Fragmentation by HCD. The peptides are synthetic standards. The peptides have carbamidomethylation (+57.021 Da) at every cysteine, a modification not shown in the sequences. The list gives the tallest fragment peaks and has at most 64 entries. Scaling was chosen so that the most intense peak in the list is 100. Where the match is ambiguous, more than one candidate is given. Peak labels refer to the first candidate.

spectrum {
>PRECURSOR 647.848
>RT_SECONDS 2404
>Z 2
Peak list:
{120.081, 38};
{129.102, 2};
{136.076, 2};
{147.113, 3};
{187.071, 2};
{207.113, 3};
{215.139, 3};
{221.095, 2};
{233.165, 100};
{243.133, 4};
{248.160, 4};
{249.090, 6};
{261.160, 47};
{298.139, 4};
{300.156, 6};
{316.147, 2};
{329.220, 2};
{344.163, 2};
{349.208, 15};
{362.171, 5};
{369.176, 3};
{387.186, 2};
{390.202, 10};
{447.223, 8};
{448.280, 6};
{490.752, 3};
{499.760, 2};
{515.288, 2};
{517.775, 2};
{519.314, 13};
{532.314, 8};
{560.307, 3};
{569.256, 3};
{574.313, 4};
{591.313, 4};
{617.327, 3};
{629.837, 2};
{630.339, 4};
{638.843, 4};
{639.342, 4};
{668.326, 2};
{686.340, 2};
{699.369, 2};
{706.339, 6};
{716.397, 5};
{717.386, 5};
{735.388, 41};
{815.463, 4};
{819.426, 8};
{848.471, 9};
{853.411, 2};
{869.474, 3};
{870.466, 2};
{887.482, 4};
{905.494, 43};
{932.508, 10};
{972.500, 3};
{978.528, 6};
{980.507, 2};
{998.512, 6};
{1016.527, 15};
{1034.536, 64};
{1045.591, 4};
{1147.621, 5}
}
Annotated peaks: y(1) +K = 147.113; y(2) +T = 248.160; y(3) +T = 349.208; y(4) +V = 448.280; y(5) +A = 519.314; y(7) +SE = 735.388; y(8) +L = 848.471; y(9) +G = 905.494; y(10) +E = 1034.536; y(10)++ = 517.775; y(11) +L = 1147.621; y(11)++ = 574.313; b(2) +FL = 261.160; b(3) +E = 390.202; b(4) +G = 447.223; b(5) +L = 560.307; y(1)-H2O = 129.102; y(6)-H2O = 630.339; y(9)-H2O = 887.482; y(10)-H2O = 1016.527; a(2) = 233.165; a(5) = 532.314; parent-H2O++ = 638.843; int. EG = 187.071; int. LE-CO = 215.139; int. LE = 243.133; int. LEG = 300.156; int. EGLS = 387.186; imm. F = 120.081; parent-H2O++ 13C = 639.342
Call: FLEGLSEAVTTK (high, 99%)
Mods: none | Formula: C58H95N13O20 | Intensity explained: 79% | Measured neutral mass: 1293.681 Da | Order taken from the database: S6-E7